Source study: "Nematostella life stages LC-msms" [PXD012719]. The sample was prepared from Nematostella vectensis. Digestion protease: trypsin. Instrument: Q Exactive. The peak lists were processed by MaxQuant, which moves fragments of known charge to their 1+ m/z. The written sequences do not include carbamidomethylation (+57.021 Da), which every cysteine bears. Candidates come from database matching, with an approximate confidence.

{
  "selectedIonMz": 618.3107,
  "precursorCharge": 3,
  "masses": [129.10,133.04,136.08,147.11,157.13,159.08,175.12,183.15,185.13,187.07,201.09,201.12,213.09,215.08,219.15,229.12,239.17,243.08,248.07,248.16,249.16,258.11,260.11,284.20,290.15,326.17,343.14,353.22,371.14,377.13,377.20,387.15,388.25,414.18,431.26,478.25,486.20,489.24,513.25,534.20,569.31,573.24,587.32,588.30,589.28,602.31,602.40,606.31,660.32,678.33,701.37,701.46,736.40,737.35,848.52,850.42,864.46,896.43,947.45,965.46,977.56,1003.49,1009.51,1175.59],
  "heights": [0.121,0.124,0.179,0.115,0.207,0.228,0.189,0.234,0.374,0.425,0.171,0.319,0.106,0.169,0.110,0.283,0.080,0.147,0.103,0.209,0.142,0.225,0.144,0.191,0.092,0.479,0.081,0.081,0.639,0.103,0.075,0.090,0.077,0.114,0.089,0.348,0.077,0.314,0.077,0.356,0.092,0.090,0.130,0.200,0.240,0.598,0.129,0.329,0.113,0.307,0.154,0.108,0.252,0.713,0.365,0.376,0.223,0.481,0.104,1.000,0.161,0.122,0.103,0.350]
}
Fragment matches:
147.11 y1 +K
248.16 y2 +T
377.20 y3 +E
478.25 y4 +T
606.31 y5 +Q
737.35 y6 +M
850.42 y7 +L
965.46 y8 +D
1175.59 y10 +PL
588.30 y10²⁺
185.13 b2 +IA
284.20 b3 +V
431.26 b4 +F
678.33 b6 +SC
1003.49 b9 +PLD
129.10 y1-H2O
589.28 y5-NH3
947.45 y8-H2O
660.32 b6-H2O
157.13 a2
326.17 internal PLD
486.20 internal CPLD
133.04 C(cam) immonium
Candidate peptides:
1. IAVFSCPLDLMQTETK - 0.99
Modifications: only the fixed ones | Molecular formula: C81H133N19O26S2 | Mass error: -0.4 ppm | Explained intensity: 43% | Bond coverage: 12 of 15 | Measured neutral mass: 1851.910 Da | Residues whose order the peaks leave open: I1-A2, S5-C6, P7-L8